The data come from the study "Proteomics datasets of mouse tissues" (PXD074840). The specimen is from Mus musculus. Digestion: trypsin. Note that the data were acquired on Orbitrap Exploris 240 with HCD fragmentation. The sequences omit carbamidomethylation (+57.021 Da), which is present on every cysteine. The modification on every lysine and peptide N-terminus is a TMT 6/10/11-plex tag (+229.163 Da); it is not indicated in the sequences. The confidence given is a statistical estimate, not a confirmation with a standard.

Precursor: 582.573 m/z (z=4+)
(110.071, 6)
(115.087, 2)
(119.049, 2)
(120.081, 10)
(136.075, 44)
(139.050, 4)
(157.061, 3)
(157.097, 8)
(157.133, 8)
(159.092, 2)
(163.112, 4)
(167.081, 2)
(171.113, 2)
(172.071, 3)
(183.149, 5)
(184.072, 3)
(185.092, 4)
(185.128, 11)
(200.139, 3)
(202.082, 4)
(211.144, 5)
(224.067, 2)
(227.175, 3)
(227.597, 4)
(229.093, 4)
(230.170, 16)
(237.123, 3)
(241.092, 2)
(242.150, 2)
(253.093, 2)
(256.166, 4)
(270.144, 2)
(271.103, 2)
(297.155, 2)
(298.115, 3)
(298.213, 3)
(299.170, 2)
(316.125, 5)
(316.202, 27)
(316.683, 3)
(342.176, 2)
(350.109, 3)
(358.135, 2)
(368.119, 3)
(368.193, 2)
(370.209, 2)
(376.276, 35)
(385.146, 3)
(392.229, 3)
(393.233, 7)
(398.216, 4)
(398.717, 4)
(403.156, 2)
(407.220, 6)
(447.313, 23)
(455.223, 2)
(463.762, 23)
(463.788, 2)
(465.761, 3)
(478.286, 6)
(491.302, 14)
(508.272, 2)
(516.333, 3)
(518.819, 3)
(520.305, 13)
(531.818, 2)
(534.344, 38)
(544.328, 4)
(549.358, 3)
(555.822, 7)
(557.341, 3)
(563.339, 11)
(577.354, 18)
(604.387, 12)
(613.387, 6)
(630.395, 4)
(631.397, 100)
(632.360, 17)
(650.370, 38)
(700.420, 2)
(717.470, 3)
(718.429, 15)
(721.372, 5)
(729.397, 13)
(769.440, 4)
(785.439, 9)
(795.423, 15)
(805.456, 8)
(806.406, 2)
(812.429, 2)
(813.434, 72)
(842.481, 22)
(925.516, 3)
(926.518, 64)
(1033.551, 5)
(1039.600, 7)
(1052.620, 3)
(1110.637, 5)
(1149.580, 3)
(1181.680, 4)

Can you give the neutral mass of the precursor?
2326.263 Da, found by subtracting 1.00728 from the m/z and multiplying the difference by 4.

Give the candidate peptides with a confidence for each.
#1 TFVPMTENIYNAIIDK	0.99

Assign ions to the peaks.
ion	m/z
imm(F)	120.081
imm(Y)	136.075
intact tag	230.170
y1	376.276
b2	478.286
y2	491.302
a3	549.358
b3	577.354
y3	604.387
y4	717.470
b8	1149.580